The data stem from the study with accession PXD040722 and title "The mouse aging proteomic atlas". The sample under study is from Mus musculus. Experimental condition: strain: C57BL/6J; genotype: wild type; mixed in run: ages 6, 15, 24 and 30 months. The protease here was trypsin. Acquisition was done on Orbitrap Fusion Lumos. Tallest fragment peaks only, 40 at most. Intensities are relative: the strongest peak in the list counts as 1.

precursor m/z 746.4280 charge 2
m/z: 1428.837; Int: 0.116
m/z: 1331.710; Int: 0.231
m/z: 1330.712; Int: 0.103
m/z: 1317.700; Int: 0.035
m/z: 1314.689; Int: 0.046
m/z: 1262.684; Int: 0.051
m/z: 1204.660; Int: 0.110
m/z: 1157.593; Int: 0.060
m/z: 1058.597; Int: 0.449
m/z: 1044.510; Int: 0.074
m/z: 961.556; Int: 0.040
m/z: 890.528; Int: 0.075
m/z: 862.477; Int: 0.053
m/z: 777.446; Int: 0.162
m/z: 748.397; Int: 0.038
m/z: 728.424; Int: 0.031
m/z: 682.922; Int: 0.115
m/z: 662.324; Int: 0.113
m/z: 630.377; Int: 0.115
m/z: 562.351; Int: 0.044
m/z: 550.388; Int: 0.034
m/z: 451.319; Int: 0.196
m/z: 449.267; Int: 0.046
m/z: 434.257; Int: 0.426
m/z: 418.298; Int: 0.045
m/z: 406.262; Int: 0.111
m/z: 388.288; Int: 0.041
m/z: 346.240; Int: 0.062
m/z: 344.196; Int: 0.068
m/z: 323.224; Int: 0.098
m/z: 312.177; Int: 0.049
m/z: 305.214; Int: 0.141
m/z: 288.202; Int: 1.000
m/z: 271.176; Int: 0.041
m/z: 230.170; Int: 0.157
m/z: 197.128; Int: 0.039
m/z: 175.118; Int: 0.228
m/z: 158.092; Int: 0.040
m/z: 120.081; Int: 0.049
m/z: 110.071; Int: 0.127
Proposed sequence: (+304.21)-EPVFIAAGDIR 0.99
Mods: a TMTpro tag on the N-terminus | Monoisotopic mass: 1490.8418 Da | Error: -0.2 ppm | Matched intensity: 61% | Cleavages seen: 6 of 10 | Taxon: Mus musculus | Stretches of unproven order: P2-V3, A6-D9
Peaks accounted for:
m/z: 1428.837; Int: 0.116 (?)
m/z: 1331.710; Int: 0.231 (?)
m/z: 1330.712; Int: 0.103 (?)
m/z: 1317.700; Int: 0.035 (?)
m/z: 1314.689; Int: 0.046 (?)
m/z: 1262.684; Int: 0.051 (?)
m/z: 1204.660; Int: 0.110 (b9)
m/z: 1157.593; Int: 0.060 (?)
m/z: 1058.597; Int: 0.449 (y10)
m/z: 1044.510; Int: 0.074 (?)
m/z: 961.556; Int: 0.040 (?)
m/z: 890.528; Int: 0.075 (b5)
m/z: 862.477; Int: 0.053 (y8)
m/z: 777.446; Int: 0.162 (b4)
m/z: 748.397; Int: 0.038 (?)
m/z: 728.424; Int: 0.031 (?)
m/z: 682.922; Int: 0.115 (?)
m/z: 662.324; Int: 0.113 (?)
m/z: 630.377; Int: 0.115 (b3)
m/z: 562.351; Int: 0.044 (?)
m/z: 550.388; Int: 0.034 (?)
m/z: 451.319; Int: 0.196 (?)
m/z: 449.267; Int: 0.046 (?)
m/z: 434.257; Int: 0.426 (b1)
m/z: 418.298; Int: 0.045 (?)
m/z: 406.262; Int: 0.111 (a1)
m/z: 388.288; Int: 0.041 (?)
m/z: 346.240; Int: 0.062 (?)
m/z: 344.196; Int: 0.068 (PVF internal)
m/z: 323.224; Int: 0.098 (?)
m/z: 312.177; Int: 0.049 (?)
m/z: 305.214; Int: 0.141 (cleaved tag)
m/z: 288.202; Int: 1.000 (y2)
m/z: 271.176; Int: 0.041 (y2-NH3)
m/z: 230.170; Int: 0.157 (?)
m/z: 197.128; Int: 0.039 (PV internal)
m/z: 175.118; Int: 0.228 (y1)
m/z: 158.092; Int: 0.040 (y1-NH3)
m/z: 120.081; Int: 0.049 (F immonium)
m/z: 110.071; Int: 0.127 (?)